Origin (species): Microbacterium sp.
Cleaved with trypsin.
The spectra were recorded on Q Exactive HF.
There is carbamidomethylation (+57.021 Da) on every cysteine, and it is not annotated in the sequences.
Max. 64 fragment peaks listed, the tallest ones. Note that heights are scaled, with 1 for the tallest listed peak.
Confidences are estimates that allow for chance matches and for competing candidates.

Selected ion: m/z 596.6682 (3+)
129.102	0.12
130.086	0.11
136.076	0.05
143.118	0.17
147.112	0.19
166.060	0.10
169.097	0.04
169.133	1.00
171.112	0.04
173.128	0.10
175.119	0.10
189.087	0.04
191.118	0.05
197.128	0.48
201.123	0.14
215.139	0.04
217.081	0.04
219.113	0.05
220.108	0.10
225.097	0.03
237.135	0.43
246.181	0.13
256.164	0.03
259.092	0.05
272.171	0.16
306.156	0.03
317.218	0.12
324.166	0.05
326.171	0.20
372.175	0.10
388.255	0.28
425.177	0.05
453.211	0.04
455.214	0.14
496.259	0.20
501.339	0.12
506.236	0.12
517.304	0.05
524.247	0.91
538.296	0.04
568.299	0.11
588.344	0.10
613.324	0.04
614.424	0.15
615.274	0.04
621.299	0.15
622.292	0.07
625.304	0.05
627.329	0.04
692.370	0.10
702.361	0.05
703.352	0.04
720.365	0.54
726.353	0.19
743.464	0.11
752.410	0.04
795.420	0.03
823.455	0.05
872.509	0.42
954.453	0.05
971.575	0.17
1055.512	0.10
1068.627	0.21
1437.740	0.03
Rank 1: VHSEAPVPVEELIAAVK
P(correct): 99%
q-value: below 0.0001 | Order not shown by the fragments: V1-H2
Matched peaks: y1 (147.11); y2 (246.18); y3 (317.22); y4 (388.26); y5 (501.34); y6 (614.42); y7 (743.46); y8 (872.51); y9 (971.58); y10 (1068.63); b2 (237.14); b3 (324.17); b4 (453.21); b5 (524.25); b6 (621.30); b7 (720.37); y1-H2O (129.10); y1-NH3 (130.09); b3-H2O (306.16); b5-H2O (506.24); b7-H2O (702.36); a7 (692.37); internal-AV-CO (143.12); internal-AP (169.10); internal-PV-CO (169.13); internal-AV (171.11); internal-SE-CO (189.09); internal-PV (197.13); internal-SE (217.08); internal-HS (225.10); internal-IAA (256.16); internal-EE (259.09); internal-PVE (326.17); internal-EEL (372.18); internal-HSEA (425.18); internal-PVEE (455.21); internal-PVEEL (568.30)